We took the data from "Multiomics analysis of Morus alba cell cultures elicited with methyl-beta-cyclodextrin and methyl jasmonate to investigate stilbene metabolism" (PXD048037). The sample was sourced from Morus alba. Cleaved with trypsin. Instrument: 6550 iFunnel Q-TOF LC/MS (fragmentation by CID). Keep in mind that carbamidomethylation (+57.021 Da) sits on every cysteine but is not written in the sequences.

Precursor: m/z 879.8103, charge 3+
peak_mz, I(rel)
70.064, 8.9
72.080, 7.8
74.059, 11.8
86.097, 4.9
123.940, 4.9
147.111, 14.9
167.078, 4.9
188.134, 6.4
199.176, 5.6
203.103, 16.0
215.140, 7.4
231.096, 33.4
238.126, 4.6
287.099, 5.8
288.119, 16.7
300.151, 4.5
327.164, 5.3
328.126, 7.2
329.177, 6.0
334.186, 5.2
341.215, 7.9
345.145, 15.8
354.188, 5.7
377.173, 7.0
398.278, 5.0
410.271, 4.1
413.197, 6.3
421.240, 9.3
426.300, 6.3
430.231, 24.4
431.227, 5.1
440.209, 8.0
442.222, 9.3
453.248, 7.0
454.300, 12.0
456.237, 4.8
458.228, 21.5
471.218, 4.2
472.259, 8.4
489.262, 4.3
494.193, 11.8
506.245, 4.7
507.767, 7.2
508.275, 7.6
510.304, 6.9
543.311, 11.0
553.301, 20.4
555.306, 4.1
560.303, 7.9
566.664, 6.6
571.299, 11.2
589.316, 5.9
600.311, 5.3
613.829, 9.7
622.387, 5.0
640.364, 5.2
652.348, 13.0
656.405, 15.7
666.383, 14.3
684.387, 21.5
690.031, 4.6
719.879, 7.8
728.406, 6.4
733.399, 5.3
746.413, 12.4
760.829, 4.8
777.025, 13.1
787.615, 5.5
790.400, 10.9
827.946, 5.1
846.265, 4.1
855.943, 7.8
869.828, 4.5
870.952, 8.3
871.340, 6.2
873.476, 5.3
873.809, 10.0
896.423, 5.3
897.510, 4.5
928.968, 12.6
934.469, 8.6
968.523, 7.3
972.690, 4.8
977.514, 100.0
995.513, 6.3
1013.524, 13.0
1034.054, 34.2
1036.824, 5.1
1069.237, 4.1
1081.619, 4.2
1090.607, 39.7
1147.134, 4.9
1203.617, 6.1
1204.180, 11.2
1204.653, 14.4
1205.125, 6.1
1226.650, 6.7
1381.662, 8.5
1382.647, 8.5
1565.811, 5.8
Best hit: TEGGILLPTTAQTKPQGGEVVAVGEGK (fairly confident, 90%)
PTMs: none | Theoretical neutral mass: 2636.4021 Da | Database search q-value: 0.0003 | Protein match: 20 kDa chaperonin, chloroplastic (L484_004086, W9R4V1) | Protein positions: 82-108 | Observed mass: 2636.409 Da | Order not shown by the fragments: T1-E2, P8-T10, A11-Q12, T13-K14, P15-V21, V23-G26
Interpreted peaks:
70.064	immonium P
72.080	immonium V
86.097	immonium L/I
147.111	y1
203.103	a2
231.096	b2
288.119	b3
345.145	b4
430.231	a5
440.209	b5-H2O
458.228	b5
489.262	y5
543.311	a6
553.301	b6-H2O
560.303	y6
571.299	b6
613.829	y13 2+
666.383	b7-H2O
684.387	b7
719.879	y15-NH3 2+
728.406	y15 2+
746.413	b15-NH3 2+
827.946	y17 2+
873.809	p-H2O 3+
968.523	y20-H2O 2+
977.514	y20 2+
1034.054	y21 2+
1090.607	y22 2+
1147.134	y23 2+
1204.180	y25 2+
1226.650	y13
1565.811	y16-H2O